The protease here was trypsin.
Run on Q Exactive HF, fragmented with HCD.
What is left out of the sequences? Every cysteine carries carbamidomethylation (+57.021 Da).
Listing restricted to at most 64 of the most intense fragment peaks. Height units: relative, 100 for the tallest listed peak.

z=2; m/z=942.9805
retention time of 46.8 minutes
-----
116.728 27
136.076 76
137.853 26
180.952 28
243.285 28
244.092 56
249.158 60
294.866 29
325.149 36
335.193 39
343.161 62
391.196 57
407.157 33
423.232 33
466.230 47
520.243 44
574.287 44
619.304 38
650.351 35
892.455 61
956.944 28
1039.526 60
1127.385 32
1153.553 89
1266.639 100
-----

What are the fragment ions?
136.076 immonium Y, 244.092 NE internal, 249.158 a2, 325.149 NEV-H2O internal, 335.193 y3, 343.161 NEV internal, 391.196 b3, 407.157 YNE internal, 466.230 y4, 520.243 b4, 619.304 b5, 650.351 y6, 892.455 y9, 1039.526 y10, 1153.553 y11, 1266.639 y12

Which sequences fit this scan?
IYNEVINFGGQAIMTSK (99%)

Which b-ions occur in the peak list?
b3, b4 and b5.

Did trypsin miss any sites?
There are none.

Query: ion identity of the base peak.
m/z 1266.639 corresponds to y12, i.e. the last 12 residues (INFGGQAIMTSK), charge 1+.